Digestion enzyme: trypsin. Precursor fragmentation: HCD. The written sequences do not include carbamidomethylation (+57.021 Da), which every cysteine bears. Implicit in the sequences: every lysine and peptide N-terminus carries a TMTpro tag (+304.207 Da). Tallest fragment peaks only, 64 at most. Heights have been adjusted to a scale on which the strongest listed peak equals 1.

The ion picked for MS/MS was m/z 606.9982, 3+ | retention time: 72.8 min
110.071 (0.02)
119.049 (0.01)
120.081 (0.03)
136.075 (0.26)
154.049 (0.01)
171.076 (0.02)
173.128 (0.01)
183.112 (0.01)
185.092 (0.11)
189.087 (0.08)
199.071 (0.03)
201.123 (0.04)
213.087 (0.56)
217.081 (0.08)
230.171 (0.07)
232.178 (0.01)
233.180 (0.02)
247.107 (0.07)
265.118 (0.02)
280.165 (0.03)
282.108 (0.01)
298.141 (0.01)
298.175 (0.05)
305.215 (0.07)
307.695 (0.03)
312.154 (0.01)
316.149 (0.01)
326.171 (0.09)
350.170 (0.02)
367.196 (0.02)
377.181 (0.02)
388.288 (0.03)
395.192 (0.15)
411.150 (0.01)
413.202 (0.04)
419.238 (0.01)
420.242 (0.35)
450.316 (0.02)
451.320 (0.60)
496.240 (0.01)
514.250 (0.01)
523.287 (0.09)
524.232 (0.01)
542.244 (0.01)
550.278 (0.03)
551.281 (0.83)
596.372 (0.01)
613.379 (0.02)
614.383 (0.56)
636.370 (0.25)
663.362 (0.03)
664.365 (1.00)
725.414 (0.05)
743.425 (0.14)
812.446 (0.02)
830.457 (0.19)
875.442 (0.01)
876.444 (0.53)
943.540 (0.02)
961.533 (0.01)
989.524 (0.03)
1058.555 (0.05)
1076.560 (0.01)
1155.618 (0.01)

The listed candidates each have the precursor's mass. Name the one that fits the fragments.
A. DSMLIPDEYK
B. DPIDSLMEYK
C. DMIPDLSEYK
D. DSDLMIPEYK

DMIPDLSEYK, listed as C. b and y ions with a match: 7 for A, 6 for B, 13 for C and 6 for D.

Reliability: firm, 99%
Peak identities: b3 at 664.365 | b2 at 551.281 | y1 at 451.320 | int. PD at 213.087 | y2 at 614.383 | b5 at 876.444 | b1 at 420.242 | imm(Y) at 136.075 | a3 at 636.370 | y4 at 830.457 | y3 at 743.425 | int. PD-28 at 185.092 | int. IPD at 326.171 | a2 at 523.287 | int. SE at 217.081 | int. SE-28 at 189.087 | tag ion at 305.215 | y3-18 at 725.414 | int. PDLS at 413.202 | int. LS at 201.123 | int. SE-18 at 199.071 | y2^2 at 307.695 | b6 at 989.524 | y4-18 at 812.446 | y5 at 943.540 | int. LS-18 at 183.112 | int. DLS-18 at 298.141 | int. DLS at 316.149 | b7 at 1076.560 | int. PDLSE at 542.244 | int. LS-28 at 173.128 | a6 at 961.533 | y2-18 at 596.372 | y7 at 1155.618